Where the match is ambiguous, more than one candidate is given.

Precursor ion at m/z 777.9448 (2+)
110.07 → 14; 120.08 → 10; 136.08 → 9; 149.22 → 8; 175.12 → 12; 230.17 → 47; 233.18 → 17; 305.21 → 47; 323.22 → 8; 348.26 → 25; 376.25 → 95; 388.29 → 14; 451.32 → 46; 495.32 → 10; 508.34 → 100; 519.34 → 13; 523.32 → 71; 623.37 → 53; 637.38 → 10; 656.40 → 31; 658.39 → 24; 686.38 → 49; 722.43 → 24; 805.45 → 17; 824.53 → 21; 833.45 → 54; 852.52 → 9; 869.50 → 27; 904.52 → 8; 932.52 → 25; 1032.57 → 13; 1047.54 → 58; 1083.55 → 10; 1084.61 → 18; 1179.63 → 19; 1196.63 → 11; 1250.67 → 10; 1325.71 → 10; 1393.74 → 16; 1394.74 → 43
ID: [TMTpro]-AFYFVN[Deamidated]GK[TMTpro] 99%
Modified residues: a TMTpro tag on the N-terminus, deamidation on N6 and a TMTpro tag on K8; Molecular formula: C63[13C]14H113N11[15N]4O18; Calculated mass: 1553.8739 Da; Precursor error: +0.7 ppm; Explained intensity: 71%; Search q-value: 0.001; From protein: LIM domain-containing protein 1 (Limd1, Q9QXD8); Measured neutral mass: 1553.875 Da; Order not shown by the fragments: none
Peak annotations:
  120.08 imm. F
  136.08 imm. Y
  305.21 tag ion
  348.26 a1
  376.25 b1
  451.32 y1
  495.32 a2
  508.34 y2
  523.32 b2
  623.37 y3
  658.39 a3
  686.38 b3
  722.43 y4
  805.45 a4
  833.45 b4
  869.50 y5
  904.52 a5
  932.52 b5
  1032.57 y6
  1047.54 b6
  1179.63 y7

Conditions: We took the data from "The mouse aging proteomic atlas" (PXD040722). The sample originates from Mus musculus. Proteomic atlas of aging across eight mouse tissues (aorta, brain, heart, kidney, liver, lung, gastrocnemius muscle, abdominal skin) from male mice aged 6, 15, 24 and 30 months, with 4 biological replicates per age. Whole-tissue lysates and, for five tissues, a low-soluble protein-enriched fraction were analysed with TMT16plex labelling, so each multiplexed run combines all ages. Conditions of this sample: strain: C57BL/6J; genotype: wild type; mixed in run: ages 6, 15, 24 and 30 months. Cleavage enzyme: trypsin. The instrument used was Orbitrap Fusion Lumos.